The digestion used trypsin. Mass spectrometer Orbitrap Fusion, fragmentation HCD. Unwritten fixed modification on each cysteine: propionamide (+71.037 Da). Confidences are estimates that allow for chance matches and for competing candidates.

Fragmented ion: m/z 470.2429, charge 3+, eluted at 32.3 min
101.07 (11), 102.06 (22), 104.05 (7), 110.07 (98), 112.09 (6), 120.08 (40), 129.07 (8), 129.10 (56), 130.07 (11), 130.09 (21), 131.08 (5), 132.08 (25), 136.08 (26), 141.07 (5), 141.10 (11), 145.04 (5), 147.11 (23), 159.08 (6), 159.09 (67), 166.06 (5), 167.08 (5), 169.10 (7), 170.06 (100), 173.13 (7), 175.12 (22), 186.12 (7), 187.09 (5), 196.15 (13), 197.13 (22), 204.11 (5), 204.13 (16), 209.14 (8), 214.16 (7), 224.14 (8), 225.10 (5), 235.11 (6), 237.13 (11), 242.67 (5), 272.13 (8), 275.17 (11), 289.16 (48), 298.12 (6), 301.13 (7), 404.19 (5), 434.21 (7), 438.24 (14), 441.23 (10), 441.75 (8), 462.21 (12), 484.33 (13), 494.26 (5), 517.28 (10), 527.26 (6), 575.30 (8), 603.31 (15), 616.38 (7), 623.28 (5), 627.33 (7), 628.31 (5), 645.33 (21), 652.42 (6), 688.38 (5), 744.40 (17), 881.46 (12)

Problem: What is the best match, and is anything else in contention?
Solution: WQNVHVQIDNR (prob. 0.99)

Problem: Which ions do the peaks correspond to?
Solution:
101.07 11 imm. Q
102.06 22 unknown
104.05 7 unknown
110.07 98 imm. H
112.09 6 imm. R-NH3
120.08 40 unknown
129.07 8 unknown
129.10 56 unknown
130.07 11 unknown
130.09 21 unknown
131.08 5 unknown
132.08 25 unknown
136.08 26 unknown
141.07 5 unknown
141.10 11 unknown
145.04 5 unknown
147.11 23 unknown
159.08 6 unknown
159.09 67 imm. W
166.06 5 unknown
167.08 5 unknown
169.10 7 unknown
170.06 100 unknown
173.13 7 unknown
175.12 22 y1
186.12 7 unknown
187.09 5 unknown
196.15 13 unknown
197.13 22 unknown
204.11 5 unknown
204.13 16 unknown
209.14 8 unknown
214.16 7 unknown
224.14 8 unknown
225.10 5 unknown
235.11 6 unknown
237.13 11 unknown
242.67 5 unknown
272.13 8 y2-NH3
275.17 11 unknown
289.16 48 y2
298.12 6 b2-NH3
301.13 7 unknown
404.19 5 y3
434.21 7 unknown
438.24 14 unknown
441.23 10 y7 2+
441.75 8 unknown
462.21 12 unknown
484.33 13 unknown
494.26 5 b8-H2O 2+
517.28 10 y4
527.26 6 unknown
575.30 8 unknown
603.31 15 y10-NH3 2+
616.38 7 unknown
623.28 5 unknown
627.33 7 y5-H2O
628.31 5 y5-NH3
645.33 21 y5
652.42 6 unknown
688.38 5 unknown
744.40 17 y6
881.46 12 y7

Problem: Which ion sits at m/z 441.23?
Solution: The annotation at m/z 441.23 is y7 2+, which stands for the last 7 residues (HVQIDNR), charge 2+.

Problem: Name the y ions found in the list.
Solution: y1, y2, y3, y4, y5, y6 and y7.